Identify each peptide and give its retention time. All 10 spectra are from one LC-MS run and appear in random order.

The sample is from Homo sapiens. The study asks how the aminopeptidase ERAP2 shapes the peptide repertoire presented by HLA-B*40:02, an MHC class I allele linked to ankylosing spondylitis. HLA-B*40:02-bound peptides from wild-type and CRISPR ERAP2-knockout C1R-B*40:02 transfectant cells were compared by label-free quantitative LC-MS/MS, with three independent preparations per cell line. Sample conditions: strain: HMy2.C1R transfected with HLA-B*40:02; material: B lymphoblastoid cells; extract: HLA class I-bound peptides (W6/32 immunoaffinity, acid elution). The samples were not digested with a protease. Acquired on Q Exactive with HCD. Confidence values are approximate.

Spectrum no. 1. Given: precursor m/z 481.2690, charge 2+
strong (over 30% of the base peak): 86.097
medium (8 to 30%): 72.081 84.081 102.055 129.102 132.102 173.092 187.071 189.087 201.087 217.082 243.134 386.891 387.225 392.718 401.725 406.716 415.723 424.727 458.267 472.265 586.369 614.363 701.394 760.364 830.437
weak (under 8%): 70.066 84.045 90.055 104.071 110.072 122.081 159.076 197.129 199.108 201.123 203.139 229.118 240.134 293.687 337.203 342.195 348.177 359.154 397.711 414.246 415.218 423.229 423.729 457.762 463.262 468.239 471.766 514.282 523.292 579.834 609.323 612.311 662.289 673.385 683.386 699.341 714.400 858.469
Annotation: 132.102 is y(1) +L, 348.177 is y(3) +SE, 414.246 is b(3) +REK, 614.363 is b(5) +SI, 701.394 is b(6) +S, 830.437 is b(7) +E, 415.723 is b(7)^2+, 243.134 is y(2)-18, 683.386 is b(6)-18, 342.195 is b(6)-18^2+, 406.716 is b(7)-18^2+, 586.369 is a(5), 472.265 is parent-18^2+, 84.045 is immonium E-18, 84.081 is immonium K-17, 86.097 is immonium L/I, 102.055 is immonium E
Call: REKSISEL
Match confidence: 0.90
tR = 32.3 min

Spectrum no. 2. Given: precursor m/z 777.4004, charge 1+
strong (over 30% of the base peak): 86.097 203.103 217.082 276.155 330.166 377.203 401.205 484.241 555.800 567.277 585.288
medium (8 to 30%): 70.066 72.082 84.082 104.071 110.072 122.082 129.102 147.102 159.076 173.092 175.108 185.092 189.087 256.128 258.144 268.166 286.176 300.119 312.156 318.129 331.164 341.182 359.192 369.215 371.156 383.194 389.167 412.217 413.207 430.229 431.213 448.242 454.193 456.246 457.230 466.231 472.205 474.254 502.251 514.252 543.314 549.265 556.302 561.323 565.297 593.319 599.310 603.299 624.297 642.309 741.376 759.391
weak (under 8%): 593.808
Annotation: 175.108 is y(2) +GV, 276.155 is y(3) +T, 377.203 is y(4) +T, 448.242 is y(5) +A, 561.323 is y(6) +I, 217.082 is b(2) +SE, 330.166 is b(3) +I, 401.205 is b(4) +A, 502.251 is b(5) +T, 603.299 is b(6) +T, 258.144 is y(3)-18, 359.192 is y(4)-18, 430.229 is y(5)-18, 543.314 is y(6)-18, 383.194 is b(4)-18, 484.241 is b(5)-18, 585.288 is b(6)-18, 642.309 is b(7)-18, 189.087 is a(2), 474.254 is a(5), 759.391 is parent-18, 159.076 is int. TG, 173.092 is int. AT, 185.092 is int. TT-18, 203.103 is int. TT, 268.166 is int. IAT-18, 286.176 is int. IAT, 331.164 is int. ATTG, 72.082 is immonium V, 86.097 is immonium L/I
Call: SEIATTGV
Match confidence: 0.99
tR = 42.9 min

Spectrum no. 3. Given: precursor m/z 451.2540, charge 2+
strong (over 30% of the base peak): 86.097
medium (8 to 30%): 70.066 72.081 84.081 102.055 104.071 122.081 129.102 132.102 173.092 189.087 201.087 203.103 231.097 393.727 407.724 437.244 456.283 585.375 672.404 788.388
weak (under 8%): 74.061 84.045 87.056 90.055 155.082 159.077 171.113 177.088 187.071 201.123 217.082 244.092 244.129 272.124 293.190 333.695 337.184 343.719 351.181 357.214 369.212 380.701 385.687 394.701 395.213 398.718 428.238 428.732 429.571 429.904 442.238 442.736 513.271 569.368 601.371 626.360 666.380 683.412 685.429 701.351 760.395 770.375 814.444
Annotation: 90.055 is y(1) +A, 244.129 is b(2) +KD, 357.214 is b(3) +I, 456.283 is b(4) +V, 569.368 is b(5) +I, 683.412 is b(6) +N, 201.087 is y(2)-18, 666.380 is b(6)-17, 333.695 is b(6)-17^2+, 72.081 is immonium V, 84.045 is immonium E-18, 84.081 is immonium K-17, 86.097 is immonium L/I, 87.056 is immonium N, 102.055 is immonium E
Call: KDIVINEA
Match confidence: 0.99
tR = 40.7 min

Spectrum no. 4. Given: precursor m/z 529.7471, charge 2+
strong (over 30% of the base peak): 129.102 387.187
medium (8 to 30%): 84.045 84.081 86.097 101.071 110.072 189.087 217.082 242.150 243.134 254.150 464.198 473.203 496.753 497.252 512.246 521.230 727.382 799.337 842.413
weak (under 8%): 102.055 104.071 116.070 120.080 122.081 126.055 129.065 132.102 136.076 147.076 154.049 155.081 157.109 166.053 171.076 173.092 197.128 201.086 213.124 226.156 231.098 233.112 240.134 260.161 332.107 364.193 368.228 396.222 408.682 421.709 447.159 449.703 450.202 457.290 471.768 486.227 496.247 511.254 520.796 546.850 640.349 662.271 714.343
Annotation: 132.102 is y(1) +L, 260.161 is y(2) +Q, 640.349 is y(5) +SRH, 727.382 is y(6) +S, 364.193 is y(6)^2+, 842.413 is y(7) +D, 421.709 is y(7)^2+, 486.227 is y(8)^2+ +E, 217.082 is b(2) +SE, 332.107 is b(3) +D, 662.271 is b(6) +SSR, 799.337 is b(7) +H, 464.198 is b(8)^2+ +Q, 242.150 is y(2)-18, 243.134 is y(2)-17, 189.087 is a(2), 521.230 is parent-17^2+, 84.045 is immonium E-18, 86.097 is immonium L/I, 101.071 is immonium Q, 102.055 is immonium E, 110.072 is immonium H
Call: SEDSSRHQL
Match confidence: 0.99
tR = 17.3 min

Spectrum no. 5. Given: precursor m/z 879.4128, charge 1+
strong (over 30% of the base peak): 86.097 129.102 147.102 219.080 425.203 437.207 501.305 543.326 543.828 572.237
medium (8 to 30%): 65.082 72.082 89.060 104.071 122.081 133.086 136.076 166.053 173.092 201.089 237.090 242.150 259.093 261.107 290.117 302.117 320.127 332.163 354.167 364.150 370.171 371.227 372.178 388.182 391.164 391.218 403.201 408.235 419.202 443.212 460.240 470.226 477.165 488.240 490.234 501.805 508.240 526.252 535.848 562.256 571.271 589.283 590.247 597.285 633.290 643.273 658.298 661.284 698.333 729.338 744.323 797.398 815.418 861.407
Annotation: 437.207 is y(4), 508.240 is y(5) +A, 259.093 is b(2) +EE, 372.178 is b(3) +I, 443.212 is b(4) +A, 590.247 is b(5) +M[Oxidation], 661.284 is b(6) +A, 419.202 is y(4)-18, 490.234 is y(5)-18, 425.203 is b(4)-18, 526.252 is b(5)-64, 572.237 is b(5)-18, 597.285 is b(6)-64, 643.273 is b(6)-18, 698.333 is b(7)-64, 744.323 is b(7)-18, 562.256 is a(5), 633.290 is a(6), 815.418 is parent-64, 861.407 is parent-18, 290.117 is int. AM[Oxidation]A, 302.117 is int. M[Oxidation]AT-18, 320.127 is int. M[Oxidation]AT, 332.163 is int. IAM[Oxidation], 391.164 is int. AM[Oxidation]AT, 403.201 is int. IAM[Oxidation]A, 72.082 is immonium V, 86.097 is immonium L/I
Call: EEIAM[Oxidation]ATV
Match confidence: 0.90
Other contenders: EEIAM[Oxidation]AVT (0.05)
The evidence is split between these peptides.
tR = 46.7 min

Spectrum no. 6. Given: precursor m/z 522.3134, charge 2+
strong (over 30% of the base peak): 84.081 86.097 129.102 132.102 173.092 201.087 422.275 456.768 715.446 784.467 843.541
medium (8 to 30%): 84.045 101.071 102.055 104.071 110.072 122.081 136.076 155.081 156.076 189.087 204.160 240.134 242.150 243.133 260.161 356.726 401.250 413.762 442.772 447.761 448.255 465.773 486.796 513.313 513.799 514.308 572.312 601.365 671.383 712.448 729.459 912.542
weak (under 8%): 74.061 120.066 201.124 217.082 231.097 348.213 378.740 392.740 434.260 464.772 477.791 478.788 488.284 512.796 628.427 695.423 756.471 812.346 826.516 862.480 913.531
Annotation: 132.102 is y(1) +L, 260.161 is y(2) +Q, 715.446 is y(6), 843.541 is y(7) +K, 422.275 is y(7)^2+, 486.796 is y(8)^2+ +E, 201.087 is b(2) +AE, 572.312 is b(5) +KSR, 671.383 is b(6) +V, 784.467 is b(7) +L, 392.740 is b(7)^2+, 456.768 is b(8)^2+ +Q, 242.150 is y(2)-18, 243.133 is y(2)-17, 826.516 is y(7)-17, 413.762 is y(7)-17^2+, 477.791 is y(8)-18^2+, 447.761 is b(8)-18^2+, 448.255 is b(8)-17^2+, 173.092 is a(2), 756.471 is a(7), 513.313 is parent-18^2+, 513.799 is parent-17^2+, 84.045 is immonium E-18, 84.081 is immonium K-17, 86.097 is immonium L/I, 101.071 is immonium Q, 102.055 is immonium E
Call: AEKSRVLQL
Match confidence: 0.99
tR = 44.3 min

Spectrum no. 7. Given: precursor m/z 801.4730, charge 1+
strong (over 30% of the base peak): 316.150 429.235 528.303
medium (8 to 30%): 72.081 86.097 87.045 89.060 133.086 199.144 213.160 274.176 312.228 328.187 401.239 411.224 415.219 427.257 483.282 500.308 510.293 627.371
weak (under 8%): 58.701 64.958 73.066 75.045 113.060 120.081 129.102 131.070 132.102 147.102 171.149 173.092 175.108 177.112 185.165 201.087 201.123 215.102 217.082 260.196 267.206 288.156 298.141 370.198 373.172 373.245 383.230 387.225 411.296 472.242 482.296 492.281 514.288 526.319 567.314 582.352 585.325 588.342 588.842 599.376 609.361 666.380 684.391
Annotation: 175.108 is y(2) +GV, 274.176 is y(3) +V, 373.245 is y(4) +V, 217.082 is b(2) +TD, 316.150 is b(3) +V, 429.235 is b(4) +L, 528.303 is b(5) +V, 627.371 is b(6) +V, 684.391 is b(7) +G, 411.224 is b(4)-18, 510.293 is b(5)-18, 609.361 is b(6)-18, 666.380 is b(7)-18, 288.156 is a(3), 401.239 is a(4), 500.308 is a(5), 599.376 is a(6), 171.149 is int. VV-28, 185.165 is int. VL-28, 199.144 is int. VV, 213.160 is int. VL, 215.102 is int. DV, 312.228 is int. VLV, 328.187 is int. DVL, 411.296 is int. VLVV, 427.257 is int. DVLV, 72.081 is immonium V, 86.097 is immonium L/I
Call: TDVLVVGV
Match confidence: 0.98
tR = 78.2 min

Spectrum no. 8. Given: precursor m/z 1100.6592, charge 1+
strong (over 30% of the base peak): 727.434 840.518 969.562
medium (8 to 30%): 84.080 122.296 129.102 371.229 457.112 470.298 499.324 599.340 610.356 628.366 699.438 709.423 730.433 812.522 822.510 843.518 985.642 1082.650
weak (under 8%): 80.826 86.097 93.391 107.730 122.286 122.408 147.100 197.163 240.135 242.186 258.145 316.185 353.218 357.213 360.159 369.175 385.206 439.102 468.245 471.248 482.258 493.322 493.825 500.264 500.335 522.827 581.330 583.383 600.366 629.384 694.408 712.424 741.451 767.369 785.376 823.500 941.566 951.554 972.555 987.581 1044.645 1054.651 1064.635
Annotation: 730.433 is y(6), 843.518 is y(7) +I, 972.555 is y(8) +E, 258.145 is b(2) +KE, 371.229 is b(3) +I, 499.324 is b(4) +K, 628.366 is b(5) +E, 727.434 is b(6) +V, 840.518 is b(7) +I, 969.562 is b(8) +E, 712.424 is y(6)-18, 610.356 is b(5)-18, 709.423 is b(6)-18, 822.510 is b(7)-18, 951.554 is b(8)-18, 699.438 is a(6), 812.522 is a(7), 941.566 is a(8), 1082.650 is parent-18, 242.186 is int. IK, 357.213 is int. KEV, 470.298 is int. IKEV, 471.248 is int. EVIE, 84.080 is immonium K-17, 86.097 is immonium L/I
Call: KEIKEVIEL
Match confidence: 0.99
tR = 59.6 min

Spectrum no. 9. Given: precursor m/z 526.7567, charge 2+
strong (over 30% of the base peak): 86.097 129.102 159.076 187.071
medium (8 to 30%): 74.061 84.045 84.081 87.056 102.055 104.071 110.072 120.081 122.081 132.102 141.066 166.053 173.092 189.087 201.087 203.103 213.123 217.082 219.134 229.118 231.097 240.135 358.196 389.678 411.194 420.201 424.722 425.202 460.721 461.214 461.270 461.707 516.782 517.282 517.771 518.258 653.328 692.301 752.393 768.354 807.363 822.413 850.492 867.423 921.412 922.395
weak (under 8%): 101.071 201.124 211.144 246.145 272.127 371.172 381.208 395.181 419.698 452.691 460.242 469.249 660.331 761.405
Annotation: 132.102 is y(1) +L, 246.145 is y(2) +N, 822.413 is y(7), 231.097 is b(2) +TE, 660.331 is b(6), 807.363 is b(7) +M[Oxidation], 921.412 is b(8) +N, 229.118 is y(2)-17, 395.181 is b(7)-18^2+, 452.691 is b(8)-17^2+, 74.061 is a(1), 203.103 is a(2), 84.045 is immonium E-18, 86.097 is immonium L/I, 87.056 is immonium N, 102.055 is immonium E
Call: TETRATM[Oxidation]NL
Match confidence: 0.99
tR = 28.6 min

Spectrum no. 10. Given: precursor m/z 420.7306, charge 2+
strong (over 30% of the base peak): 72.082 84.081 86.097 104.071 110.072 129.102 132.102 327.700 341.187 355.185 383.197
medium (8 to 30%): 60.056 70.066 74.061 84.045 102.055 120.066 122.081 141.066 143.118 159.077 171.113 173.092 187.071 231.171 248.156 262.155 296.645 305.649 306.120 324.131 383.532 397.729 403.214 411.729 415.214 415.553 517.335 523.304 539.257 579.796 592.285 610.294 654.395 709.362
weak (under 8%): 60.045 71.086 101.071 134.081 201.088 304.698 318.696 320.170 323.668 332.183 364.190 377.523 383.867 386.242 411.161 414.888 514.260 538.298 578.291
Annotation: 132.102 is y(1) +L, 231.171 is y(2) +V, 517.335 is y(5) +SKA, 654.395 is y(6) +H, 327.700 is y(6)^2+, 187.071 is b(2) +GE, 324.131 is b(3) +H, 411.161 is b(4) +S, 539.257 is b(5) +K, 610.294 is b(6) +A, 305.649 is b(6)^2+, 709.362 is b(7) +V, 355.185 is b(7)^2+, 318.696 is y(6)-18^2+, 306.120 is b(3)-18, 592.285 is b(6)-18, 296.645 is b(6)-18^2+, 159.077 is a(2), 411.729 is parent-18^2+, 143.118 is int. AV-28, 171.113 is int. AV, 386.242 is int. SKAV, 60.045 is immonium S, 72.082 is immonium V, 84.045 is immonium E-18, 84.081 is immonium K-17, 86.097 is immonium L/I, 102.055 is immonium E, 110.072 is immonium H
Call: GEHSKAVL
Match confidence: 0.99
tR = 19.2 min